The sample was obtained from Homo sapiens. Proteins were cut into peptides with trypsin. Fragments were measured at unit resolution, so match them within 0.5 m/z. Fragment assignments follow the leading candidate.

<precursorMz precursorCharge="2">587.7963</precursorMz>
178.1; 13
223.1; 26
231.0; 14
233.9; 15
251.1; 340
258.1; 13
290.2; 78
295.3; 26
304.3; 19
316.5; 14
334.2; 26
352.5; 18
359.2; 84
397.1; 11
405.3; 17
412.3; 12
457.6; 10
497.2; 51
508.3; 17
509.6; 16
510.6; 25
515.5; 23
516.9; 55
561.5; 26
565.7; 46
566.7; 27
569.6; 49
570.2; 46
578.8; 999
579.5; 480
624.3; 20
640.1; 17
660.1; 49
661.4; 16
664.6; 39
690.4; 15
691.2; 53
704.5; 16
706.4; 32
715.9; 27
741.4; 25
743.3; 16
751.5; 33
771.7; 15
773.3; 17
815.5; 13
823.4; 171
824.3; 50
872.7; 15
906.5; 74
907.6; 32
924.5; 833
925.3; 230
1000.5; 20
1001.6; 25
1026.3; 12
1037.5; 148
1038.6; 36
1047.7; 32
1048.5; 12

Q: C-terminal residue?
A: Residue: arginine (R).

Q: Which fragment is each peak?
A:
- a2+, 223.1
- b2+, 251.1
- b3-H2O+, 334.2
- b4-H2O+, 497.2
- precursor-H2O++, 578.8
- y6+, 823.4
- y6+ iso1, 824.3
- y7-H2O+, 906.5
- y7-H2O+ iso1, 907.6
- y7+, 924.5
- y7+ iso1, 925.3
- y8+, 1037.5
- y8+ iso1, 1038.6

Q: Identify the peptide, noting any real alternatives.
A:
  HLTYE[+14.0157]NVER	0.85

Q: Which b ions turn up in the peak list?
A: b2.

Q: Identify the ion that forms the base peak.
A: m/z 578.8 = precursor-H2O++; the whole peptide after loss of water.